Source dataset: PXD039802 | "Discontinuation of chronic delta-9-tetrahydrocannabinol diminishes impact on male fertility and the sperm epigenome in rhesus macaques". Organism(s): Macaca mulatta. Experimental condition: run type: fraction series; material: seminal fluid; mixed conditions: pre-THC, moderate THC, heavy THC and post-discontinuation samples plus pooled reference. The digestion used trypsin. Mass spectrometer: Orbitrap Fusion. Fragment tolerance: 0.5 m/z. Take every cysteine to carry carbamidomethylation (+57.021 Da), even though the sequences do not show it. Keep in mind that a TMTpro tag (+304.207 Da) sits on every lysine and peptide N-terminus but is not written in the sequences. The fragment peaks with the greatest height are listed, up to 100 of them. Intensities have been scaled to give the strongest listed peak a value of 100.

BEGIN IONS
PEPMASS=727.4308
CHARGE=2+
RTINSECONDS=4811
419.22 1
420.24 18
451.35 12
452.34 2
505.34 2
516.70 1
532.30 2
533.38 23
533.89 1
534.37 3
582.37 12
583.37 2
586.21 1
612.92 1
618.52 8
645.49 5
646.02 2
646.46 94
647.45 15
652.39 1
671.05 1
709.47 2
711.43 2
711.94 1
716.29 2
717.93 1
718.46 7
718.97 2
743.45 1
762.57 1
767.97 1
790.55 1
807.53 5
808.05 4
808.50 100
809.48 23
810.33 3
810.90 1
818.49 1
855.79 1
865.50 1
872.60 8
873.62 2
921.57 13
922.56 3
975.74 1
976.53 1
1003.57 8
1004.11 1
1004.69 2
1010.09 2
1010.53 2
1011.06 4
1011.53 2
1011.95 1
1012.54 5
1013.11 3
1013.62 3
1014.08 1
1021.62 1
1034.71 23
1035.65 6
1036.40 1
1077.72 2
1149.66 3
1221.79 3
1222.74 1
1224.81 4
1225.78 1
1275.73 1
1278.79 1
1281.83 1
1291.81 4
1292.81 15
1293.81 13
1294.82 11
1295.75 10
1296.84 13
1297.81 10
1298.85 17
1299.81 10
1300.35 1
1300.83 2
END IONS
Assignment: DLLPEMK
Estimated probability: 99%
Modifications: only the fixed ones; Chemical formula: C53[13C]14H114N10[15N]4O18S; Mass error: -2.5 ppm; Share of listed intensity explained: 65%; Taxon: Macaca mulatta; Neutral mass: 1452.847 Da; Order taken from the database: P4-E5
Matched peaks:
- 420.24: b_1
- 451.35: y_1
- 452.34: y_1 isotope
- 533.38: b_2
- 582.37: y_2
- 583.37: y_2 isotope
- 618.52: a_3
- 646.46: b_3
- 647.45: b_3 isotope
- 718.46: parent-H2O 2+
- 808.50: y_4
- 809.48: y_4 isotope
- 872.60: b_5
- 873.62: b_5 isotope
- 921.57: y_5
- 922.56: y_5 isotope
- 1003.57: b_6
- 1034.71: y_6
- 1035.65: y_6 isotope